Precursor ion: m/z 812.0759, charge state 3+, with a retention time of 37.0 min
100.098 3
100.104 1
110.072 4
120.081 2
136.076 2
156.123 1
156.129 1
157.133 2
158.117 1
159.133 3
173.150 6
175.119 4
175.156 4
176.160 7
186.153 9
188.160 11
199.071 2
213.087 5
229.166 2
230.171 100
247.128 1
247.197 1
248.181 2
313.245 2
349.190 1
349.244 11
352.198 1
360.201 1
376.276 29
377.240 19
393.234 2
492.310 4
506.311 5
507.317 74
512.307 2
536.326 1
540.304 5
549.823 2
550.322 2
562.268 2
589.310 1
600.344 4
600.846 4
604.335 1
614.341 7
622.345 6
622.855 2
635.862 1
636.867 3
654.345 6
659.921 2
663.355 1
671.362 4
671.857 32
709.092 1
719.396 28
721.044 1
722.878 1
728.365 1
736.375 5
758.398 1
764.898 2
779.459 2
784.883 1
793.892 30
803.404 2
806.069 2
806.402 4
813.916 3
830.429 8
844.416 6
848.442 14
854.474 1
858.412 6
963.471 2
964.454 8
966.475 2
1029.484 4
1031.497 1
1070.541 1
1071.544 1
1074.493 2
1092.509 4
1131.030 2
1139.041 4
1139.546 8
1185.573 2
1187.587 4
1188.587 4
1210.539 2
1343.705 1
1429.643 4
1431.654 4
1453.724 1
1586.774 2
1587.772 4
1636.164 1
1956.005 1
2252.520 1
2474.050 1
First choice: (+229.16)-FYNK(+229.16)SEDEDEPDMK(+229.16), 0.99
Chemical formula: C98[13C]12H167N20[15N]3O36S
Theoretical neutral mass: 2433.1978 Da
Error: +3.3 ppm
Bond coverage: 13 of 13
Source protein: Ryanodine receptor 1 (Ryr1, E9PZQ0)
Species: Mus musculus
Observed mass: 2433.206 Da
Annotation: F immonium at 120.08, Y immonium at 136.08, int(PD) at 213.09, tag ion at 230.17, a1 at 349.24, y4^2+ at 360.20, y1 at 376.28, b1 at 377.24, b4^2+ at 506.31, y2 at 507.32, a2 at 512.31, b2 at 540.30, b5^2+ at 549.82, b5^2+ M+1 at 550.32, y3-H2O at 604.34, b6^2+ at 614.34, y3 at 622.35, b3 at 654.35, b7^2+ at 671.86, y4 at 719.40, b8^2+ at 736.38, b9-H2O^2+ at 784.88, b9^2+ at 793.89, precursor-H2O^3+ at 806.07, precursor-NH3^3+ at 806.40, y5-H2O at 830.43, y5 at 848.44, b10^2+ at 858.41, y6 at 963.47, b12^2+ at 964.45, y13^2+ at 1029.48, y7-H2O at 1074.49, y7 at 1092.51, b8-H2O at 1453.72, b9 at 1586.77

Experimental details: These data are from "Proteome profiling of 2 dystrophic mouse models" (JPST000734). Sampled organism(s): Mus musculus. Experimental condition: strain: C57BL/6 background; material: tibialis anterior muscle; health: mixed: healthy and Duchenne muscular dystrophy models; multiplexed genotypes: wild type, mdx, mdx52 (3 mice each); fraction: IEF fraction 27. Digestion: trypsin. Acquisition details: instrument Q Exactive, fragmentation HCD.